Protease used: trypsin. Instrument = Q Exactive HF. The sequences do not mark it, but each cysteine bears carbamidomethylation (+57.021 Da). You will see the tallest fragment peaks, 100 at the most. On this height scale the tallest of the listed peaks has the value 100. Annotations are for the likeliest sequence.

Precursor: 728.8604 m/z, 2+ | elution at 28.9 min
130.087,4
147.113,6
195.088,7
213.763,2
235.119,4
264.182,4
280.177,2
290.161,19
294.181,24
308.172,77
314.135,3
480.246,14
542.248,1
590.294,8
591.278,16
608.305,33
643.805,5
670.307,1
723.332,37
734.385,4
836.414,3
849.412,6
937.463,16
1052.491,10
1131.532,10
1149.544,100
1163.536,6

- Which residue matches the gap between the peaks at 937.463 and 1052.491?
  gap=115.028; residue=aspartate (D); residue mass=115.027

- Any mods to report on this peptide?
  Yes: deamidation on N8.

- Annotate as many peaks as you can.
  1149.544 y10
308.172 b3
723.332 y6
608.305 y5
294.181 y2
290.161 b3-H2O
591.278 y5-NH3
937.463 y8
480.246 y4
1052.491 y9
1131.532 y10-H2O
590.294 y5-H2O
195.088 int. GH
849.412 b8
1163.536 b11
147.113 y1
643.805 y11 2+
235.119 int. HP
130.087 y1-NH3
734.385 b7
836.414 y7
314.135 int. PDT
280.177 a3
542.248 int. PDTLN(+0.98)
670.307 int. PDTLN(+0.98)Q

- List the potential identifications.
  LGHPDTLN(+0.98)QGEFK (confident)

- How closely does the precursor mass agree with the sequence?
  +4.7 ppm, based on a calculated m/z of 728.8570.

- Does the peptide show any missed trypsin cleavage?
  Zero.

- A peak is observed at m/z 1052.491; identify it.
  m/z 1052.491 is assigned as y9, that is, the last 9 residues (DTLNQGEFK), charge 1+.

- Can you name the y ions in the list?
  y1, y2, y4, y5, y6, y7, y8, y9, y10 and y11.